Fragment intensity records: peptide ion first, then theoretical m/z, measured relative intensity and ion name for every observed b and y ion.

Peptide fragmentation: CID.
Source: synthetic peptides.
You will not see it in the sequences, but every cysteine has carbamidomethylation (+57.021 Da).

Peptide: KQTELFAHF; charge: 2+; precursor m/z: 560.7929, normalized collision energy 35
166.086	3	y1
244.129	1	b4^2+
257.161	10	b2
261.129	1	y4^2+
303.145	34	y2
358.208	2	b3
374.182	18	y3
374.205	18	b6^2+
382.192	1	y6^2+
409.724	1	b7^2+
478.253	100	b8^2+
487.251	45	b4
496.745	5	y8^2+
521.251	25	y4
600.335	8	b5
634.335	19	y5
747.404	15	b6
763.377	12	y6
818.441	75	b7
864.425	59	y7
955.500	8	b8
992.484	46	y8

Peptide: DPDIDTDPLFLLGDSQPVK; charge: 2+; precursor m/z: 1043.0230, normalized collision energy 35
328.114	14	b3
343.234	10	y3
441.198	20	b4
471.293	2	y4
552.308	1	y10^2+
556.225	13	b5
558.325	18	y5
657.273	18	b6
657.377	18	y12^2+
673.352	7	y6
730.373	63	y7
765.414	1	y14^2+
772.300	53	b7
843.457	48	y8
869.352	1	b8
879.470	6	y16^2+
936.983	1	y17^2+
956.541	46	y9
982.436	18	b9
985.509	7	y18^2+
1103.609	26	y10
1129.505	28	b10
1216.694	4	y11
1242.589	30	b11
1313.746	100	y12
1355.673	40	b12
1412.694	6	b13
1428.773	23	y13
1527.721	7	b14
1529.821	20	y14
1614.753	2	b15
1644.848	35	y15
1742.812	10	b16
1757.932	3	y16
1839.865	1	b17
1872.959	1	y17
1938.933	3	b18

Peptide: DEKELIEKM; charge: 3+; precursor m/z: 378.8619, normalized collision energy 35
150.058	8	y1
187.090	1	b3^2+
204.102	1	y3^2+
245.077	20	b2
251.611	6	b4^2+
260.644	31	y4^2+
278.153	7	y2
308.153	27	b5^2+
317.186	8	y5^2+
364.695	72	b6^2+
373.172	69	b3
381.707	1	y6^2+
407.196	100	y3
429.216	2	b7^2+
445.754	60	y7^2+
493.264	9	b8^2+
502.214	28	b4
510.276	12	y8^2+
520.280	31	y4
615.298	56	b5
633.364	1	y5
728.383	2	b6
762.407	1	y6
857.425	1	b7

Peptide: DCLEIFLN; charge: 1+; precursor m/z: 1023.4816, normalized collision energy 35
389.149	2	b3
393.213	1	y3
506.297	3	y4
518.192	8	b4
631.276	20	b5
635.340	2	y5
748.424	2	y6
778.344	51	b6
891.428	100	b7
908.455	1	y7

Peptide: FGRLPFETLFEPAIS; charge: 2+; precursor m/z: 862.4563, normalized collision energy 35
290.171	1	y3
361.198	1	b3
387.224	18	y4
424.227	1	b7^2+
474.282	3	b4
516.266	4	y5
531.293	1	b9^2+
571.335	1	b5
604.827	1	b10^2+
663.335	4	y6
669.348	7	b11^2+
717.874	2	b12^2+
718.404	5	b6
753.393	40	b13^2+
760.411	1	y13^2+
776.419	2	y7
809.935	100	b14^2+
847.446	4	b7
877.467	1	y8
948.494	4	b8
1006.509	1	y9
1061.578	11	b9
1153.578	1	y10
1208.646	17	b10
1250.630	3	y11
1337.689	53	b11
1363.714	1	y12
1434.742	1	b12
1505.779	2	b13
1519.816	1	y13
1618.863	1	b14

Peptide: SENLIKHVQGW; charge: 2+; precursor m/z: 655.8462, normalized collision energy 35
205.097	8	y1
217.082	15	b2
262.119	14	y2
331.125	31	b3
343.198	1	b6^2+
390.177	17	y3
411.727	2	b7^2+
434.245	4	y7^2+
444.209	57	b4
461.261	8	b8^2+
489.246	10	y4
490.787	5	y8^2+
525.291	92	b9^2+
547.809	81	y9^2+
553.801	42	b10^2+
557.293	25	b5
612.330	5	y10^2+
626.305	47	y5
685.388	1	b6
754.399	100	y6
822.447	4	b7
867.484	76	y7
921.515	73	b8
980.568	12	y8
1049.574	17	b9
1094.611	9	y9
1106.595	2	b10